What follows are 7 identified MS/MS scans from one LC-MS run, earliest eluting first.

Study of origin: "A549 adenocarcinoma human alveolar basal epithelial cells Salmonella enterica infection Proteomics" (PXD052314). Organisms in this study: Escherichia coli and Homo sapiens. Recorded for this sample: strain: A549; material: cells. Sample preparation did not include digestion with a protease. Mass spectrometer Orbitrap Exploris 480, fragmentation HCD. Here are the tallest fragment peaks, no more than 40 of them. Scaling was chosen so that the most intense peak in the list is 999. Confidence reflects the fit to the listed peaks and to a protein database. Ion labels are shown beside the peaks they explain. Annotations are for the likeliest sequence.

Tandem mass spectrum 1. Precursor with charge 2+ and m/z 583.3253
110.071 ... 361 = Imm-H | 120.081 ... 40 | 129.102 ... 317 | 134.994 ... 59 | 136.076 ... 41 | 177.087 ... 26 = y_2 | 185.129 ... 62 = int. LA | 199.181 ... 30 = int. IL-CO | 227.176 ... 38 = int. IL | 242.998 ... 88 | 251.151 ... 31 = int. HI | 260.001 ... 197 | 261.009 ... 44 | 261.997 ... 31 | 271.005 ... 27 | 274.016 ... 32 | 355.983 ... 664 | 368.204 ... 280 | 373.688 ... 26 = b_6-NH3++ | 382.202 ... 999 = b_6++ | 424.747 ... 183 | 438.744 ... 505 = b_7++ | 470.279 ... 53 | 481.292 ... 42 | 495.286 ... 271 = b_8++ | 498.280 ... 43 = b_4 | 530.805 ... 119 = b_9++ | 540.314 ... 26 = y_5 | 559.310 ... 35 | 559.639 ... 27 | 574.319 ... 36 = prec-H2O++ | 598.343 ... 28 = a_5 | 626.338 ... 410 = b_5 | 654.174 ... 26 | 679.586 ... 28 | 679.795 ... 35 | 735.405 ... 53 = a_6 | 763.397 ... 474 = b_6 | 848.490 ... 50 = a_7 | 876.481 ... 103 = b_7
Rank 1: NRQVQHILAS [almost certain]

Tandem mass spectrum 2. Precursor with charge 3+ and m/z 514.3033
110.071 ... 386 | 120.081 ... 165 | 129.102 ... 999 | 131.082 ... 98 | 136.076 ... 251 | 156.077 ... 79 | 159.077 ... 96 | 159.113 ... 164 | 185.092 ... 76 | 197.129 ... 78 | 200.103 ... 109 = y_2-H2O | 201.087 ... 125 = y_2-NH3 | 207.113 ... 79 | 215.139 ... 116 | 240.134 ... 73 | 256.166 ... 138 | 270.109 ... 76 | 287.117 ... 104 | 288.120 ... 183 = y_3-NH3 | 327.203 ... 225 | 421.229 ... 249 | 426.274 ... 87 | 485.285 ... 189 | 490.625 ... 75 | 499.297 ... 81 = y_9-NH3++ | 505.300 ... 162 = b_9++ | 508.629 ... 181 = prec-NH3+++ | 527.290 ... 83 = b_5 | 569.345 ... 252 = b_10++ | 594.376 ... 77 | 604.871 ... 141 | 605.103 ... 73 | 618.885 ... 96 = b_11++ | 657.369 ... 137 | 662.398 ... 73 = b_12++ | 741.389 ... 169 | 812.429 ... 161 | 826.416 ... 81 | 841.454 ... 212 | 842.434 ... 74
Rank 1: RLEAGLNRVKVSQA [highly likely]

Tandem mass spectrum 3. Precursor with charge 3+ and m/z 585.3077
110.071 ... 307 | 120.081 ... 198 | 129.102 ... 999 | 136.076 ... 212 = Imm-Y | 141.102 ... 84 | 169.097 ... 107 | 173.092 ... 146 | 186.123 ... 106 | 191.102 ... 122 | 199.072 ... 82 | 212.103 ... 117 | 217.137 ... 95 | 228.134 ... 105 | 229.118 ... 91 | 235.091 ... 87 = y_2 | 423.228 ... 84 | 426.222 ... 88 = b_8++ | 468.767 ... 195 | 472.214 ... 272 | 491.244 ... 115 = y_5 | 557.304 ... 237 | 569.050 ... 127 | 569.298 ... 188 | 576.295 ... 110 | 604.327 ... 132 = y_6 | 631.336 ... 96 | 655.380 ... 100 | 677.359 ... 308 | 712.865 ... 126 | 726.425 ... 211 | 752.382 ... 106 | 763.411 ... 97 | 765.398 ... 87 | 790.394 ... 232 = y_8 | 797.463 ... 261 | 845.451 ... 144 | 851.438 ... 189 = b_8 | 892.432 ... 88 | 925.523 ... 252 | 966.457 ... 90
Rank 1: SGSKRYTAIGELGKATD [highly likely]

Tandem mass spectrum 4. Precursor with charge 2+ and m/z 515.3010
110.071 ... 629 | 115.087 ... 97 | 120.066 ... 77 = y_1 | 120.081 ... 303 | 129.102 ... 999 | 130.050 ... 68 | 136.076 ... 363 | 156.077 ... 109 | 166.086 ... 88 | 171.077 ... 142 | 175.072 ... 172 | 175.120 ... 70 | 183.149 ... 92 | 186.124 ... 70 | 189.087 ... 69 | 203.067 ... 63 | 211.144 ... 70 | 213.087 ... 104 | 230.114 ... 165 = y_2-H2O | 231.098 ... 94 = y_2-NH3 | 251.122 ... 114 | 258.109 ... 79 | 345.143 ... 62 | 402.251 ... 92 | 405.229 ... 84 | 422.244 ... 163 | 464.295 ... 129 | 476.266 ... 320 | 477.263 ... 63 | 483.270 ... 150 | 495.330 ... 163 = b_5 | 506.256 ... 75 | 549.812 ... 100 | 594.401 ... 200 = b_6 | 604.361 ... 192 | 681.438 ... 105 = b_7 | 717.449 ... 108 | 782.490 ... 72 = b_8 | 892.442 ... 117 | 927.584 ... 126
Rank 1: GPKLVVSTQT [highly likely]
Probable co-eluting peptide: DSEDKDKEGKPLLKAVMR (4+, m/z 515.53): y_1 175.120, b_2 203.067, y_3 405.229, y_4 476.266, y_5 604.361, y_6 717.449, y_8 927.584

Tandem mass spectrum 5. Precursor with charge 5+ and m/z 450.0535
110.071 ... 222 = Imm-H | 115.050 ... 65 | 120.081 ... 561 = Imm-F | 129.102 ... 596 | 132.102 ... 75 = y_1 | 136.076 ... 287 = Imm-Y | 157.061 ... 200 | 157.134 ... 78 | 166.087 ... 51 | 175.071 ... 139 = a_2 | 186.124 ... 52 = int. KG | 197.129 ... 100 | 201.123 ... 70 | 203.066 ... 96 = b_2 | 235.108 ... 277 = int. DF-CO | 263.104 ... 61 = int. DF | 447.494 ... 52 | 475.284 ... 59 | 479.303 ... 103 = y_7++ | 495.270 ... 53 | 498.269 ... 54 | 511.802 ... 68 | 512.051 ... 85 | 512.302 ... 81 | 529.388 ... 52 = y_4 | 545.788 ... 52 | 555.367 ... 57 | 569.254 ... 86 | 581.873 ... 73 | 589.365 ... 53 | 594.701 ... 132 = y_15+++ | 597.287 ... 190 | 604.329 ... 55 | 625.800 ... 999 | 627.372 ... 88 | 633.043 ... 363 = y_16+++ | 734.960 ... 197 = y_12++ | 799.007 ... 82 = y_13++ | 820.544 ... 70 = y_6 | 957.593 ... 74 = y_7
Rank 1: SDFDNAKGLNVKHYKIRKL [almost certain]

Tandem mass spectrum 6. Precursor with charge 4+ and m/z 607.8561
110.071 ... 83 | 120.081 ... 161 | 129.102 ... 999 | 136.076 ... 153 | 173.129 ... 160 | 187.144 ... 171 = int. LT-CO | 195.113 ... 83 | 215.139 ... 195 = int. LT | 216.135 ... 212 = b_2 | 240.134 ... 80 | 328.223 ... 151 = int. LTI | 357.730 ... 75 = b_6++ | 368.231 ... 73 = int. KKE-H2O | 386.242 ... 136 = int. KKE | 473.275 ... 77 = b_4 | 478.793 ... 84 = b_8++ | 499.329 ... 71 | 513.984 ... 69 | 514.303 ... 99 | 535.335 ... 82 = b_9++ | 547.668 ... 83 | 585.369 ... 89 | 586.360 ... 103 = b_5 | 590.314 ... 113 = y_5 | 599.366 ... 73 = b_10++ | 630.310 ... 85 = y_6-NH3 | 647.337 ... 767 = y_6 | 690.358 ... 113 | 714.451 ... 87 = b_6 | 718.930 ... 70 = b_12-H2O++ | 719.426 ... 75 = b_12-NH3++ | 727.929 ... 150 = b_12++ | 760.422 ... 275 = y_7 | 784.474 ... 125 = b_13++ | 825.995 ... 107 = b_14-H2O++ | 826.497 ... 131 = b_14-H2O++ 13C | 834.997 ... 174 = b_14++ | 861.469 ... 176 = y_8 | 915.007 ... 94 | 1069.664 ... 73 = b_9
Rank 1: SKKELKELIQKELTIGSKLQD [almost certain]

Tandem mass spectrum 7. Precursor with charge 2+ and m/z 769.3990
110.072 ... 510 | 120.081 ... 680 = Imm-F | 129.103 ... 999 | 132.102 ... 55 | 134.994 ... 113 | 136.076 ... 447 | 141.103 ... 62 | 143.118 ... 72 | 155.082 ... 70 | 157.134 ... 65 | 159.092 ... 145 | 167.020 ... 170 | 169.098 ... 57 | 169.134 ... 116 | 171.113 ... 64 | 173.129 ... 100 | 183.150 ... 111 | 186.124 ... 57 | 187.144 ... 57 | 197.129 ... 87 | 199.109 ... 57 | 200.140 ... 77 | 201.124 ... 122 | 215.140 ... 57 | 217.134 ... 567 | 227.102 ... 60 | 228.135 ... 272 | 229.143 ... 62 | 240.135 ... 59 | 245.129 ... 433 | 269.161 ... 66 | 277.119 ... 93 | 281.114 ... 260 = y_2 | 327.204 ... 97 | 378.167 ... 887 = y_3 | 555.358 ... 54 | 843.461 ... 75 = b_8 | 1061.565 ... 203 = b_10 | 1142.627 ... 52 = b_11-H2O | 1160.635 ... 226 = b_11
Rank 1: KVLDVSNSFAVPFD [highly likely]